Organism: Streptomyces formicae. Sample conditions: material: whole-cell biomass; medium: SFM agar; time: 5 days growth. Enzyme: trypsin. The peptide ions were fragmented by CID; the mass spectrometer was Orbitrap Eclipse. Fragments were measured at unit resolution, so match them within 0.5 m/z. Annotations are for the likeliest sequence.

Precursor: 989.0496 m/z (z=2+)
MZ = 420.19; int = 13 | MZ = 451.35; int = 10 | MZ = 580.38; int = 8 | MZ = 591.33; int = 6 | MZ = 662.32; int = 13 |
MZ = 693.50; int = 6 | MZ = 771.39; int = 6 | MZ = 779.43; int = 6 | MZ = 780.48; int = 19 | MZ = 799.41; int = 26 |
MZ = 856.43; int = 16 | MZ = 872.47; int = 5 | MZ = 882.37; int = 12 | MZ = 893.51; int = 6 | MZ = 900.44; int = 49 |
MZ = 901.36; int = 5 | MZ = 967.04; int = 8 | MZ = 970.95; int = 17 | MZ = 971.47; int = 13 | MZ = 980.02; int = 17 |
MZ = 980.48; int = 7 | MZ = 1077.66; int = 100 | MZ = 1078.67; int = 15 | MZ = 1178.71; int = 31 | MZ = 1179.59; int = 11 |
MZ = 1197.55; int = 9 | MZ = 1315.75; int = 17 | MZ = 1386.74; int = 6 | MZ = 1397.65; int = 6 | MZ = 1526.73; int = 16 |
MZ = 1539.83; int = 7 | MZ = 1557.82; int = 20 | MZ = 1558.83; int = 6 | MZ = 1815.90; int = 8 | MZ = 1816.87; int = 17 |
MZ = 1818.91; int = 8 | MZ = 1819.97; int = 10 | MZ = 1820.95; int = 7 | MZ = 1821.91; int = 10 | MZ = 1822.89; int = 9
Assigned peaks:
b1	420.19
y1	451.35
y2	580.38
b3	591.33
b4	662.32
y3	693.50
a5	771.39
y12++	779.43
y4	780.48
b5	799.41
a6	872.47
b6-H2O	882.37
y5	893.51
b6	900.44
b6 isotope	901.36
p-H2O++	980.02
y7	1077.66
y7 isotope	1078.67
y8	1178.71
b9	1197.55
y9	1315.75
y10	1386.74
b11	1397.65
b12	1526.73
y12-H2O	1539.83
y12	1557.82
y12 isotope	1558.83
Likeliest peptide: (tmtpro)-DGNAHTPSLSLEK(tmtpro)
Certainty: 0.99
Chemical formula: C73[13C]14H143N19[15N]4O28; Calculated mass: 1976.0824 Da; Error: +1.1 ppm; Share of listed intensity explained: 76%; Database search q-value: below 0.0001; Organism: Streptomyces formicae; Residues whose order the peaks leave open: G2-N3, P7-S8